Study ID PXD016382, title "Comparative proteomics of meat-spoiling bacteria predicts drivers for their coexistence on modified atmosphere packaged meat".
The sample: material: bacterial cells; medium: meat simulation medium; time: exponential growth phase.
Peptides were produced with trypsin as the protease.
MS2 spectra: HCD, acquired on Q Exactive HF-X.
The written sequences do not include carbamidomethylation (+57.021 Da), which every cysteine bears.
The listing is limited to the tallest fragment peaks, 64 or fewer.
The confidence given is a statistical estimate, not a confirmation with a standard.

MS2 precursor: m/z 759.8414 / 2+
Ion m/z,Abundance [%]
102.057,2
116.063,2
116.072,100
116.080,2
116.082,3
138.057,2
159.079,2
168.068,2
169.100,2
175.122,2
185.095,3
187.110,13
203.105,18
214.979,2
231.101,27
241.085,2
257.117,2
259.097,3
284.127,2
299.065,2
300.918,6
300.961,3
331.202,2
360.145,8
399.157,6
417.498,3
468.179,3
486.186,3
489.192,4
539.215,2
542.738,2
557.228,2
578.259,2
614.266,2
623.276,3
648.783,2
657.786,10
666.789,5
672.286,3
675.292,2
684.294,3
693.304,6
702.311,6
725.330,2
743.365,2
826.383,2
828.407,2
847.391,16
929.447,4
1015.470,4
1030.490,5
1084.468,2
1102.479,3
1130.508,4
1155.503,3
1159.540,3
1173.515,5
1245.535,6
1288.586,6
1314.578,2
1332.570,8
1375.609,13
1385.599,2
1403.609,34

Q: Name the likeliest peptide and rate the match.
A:
1. TEEETTRPADDSAP (prob. 0.99)

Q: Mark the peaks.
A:
116.072 y1+
1403.609 b13+
231.101 b2+
203.105 a2+
847.391 b7+
187.110 y2+
1375.609 a13+
657.786 b12-H2O++
360.145 b3+
1332.570 b12+
399.157 int(PADD)
1245.535 b11+
1288.586 y12+
693.304 b13-H2O++
702.311 b13++
666.789 b12++
1030.490 y10+
1130.508 b10+
1015.470 b9+
929.447 y9+
489.192 b4+
1159.540 y11+
259.097 int(EE)
623.276 b11++
672.286 y7+
486.186 y5-H2O+
1385.599 b13-H2O+
1314.578 b12-H2O+
557.228 y6-H2O+
614.266 b11-H2O++
828.407 y8+
284.127 int(PAD)
169.100 y2-H2O+
241.085 int(EE-H2O)
159.079 int(SA)
102.057 E immonium

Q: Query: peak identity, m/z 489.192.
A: The signal at m/z 489.192 corresponds to b4+, namely the first 4 residues (TEEE), charge 1+.